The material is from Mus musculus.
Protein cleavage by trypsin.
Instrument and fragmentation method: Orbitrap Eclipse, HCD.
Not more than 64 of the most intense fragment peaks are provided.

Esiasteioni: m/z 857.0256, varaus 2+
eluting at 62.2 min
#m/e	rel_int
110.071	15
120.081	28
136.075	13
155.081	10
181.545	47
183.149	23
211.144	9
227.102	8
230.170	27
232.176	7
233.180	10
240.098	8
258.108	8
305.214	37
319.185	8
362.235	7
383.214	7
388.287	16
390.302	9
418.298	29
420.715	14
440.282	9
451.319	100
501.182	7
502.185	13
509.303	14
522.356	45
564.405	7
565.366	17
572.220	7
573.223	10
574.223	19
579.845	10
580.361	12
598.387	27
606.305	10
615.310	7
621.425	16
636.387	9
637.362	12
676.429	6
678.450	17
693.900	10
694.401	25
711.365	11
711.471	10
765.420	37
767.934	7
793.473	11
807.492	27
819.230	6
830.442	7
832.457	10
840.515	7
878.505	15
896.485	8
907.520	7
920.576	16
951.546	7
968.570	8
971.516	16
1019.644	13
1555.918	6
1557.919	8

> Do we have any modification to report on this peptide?
Yes, it carries a TMTpro tag on the N-terminus and a TMTpro tag on K9.

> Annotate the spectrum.
451.319 [y(1) +K[+304.2071]]; 580.361 [y(2) +E]; 694.401 [y(3) +N]; 793.473 [y(4) +V]; 418.298 [b(1) +[+304.2071]-L]; 565.366 [b(2) +F]; 678.450 [b(3) +L]; 807.492 [b(4) +E]; 920.576 [b(5) +I]; 1019.644 [b(6) +V]; 390.302 [a(1)]; 120.081 [imm F]; 305.214 [whole tag]

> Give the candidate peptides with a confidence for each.
[+304.2071]-LFLEIVNEK[+304.2071] (confidence 99%)

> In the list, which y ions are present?
y1, y2, y3 and y4.

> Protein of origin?
Monoacylglycerol lipase ABHD6 (Abhd6, Q8R2Y0), residues 246 to 254.

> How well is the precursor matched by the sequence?
m/z (calc) = 857.0258; error = -0.2 ppm.

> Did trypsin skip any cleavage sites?
Missed sites: 0.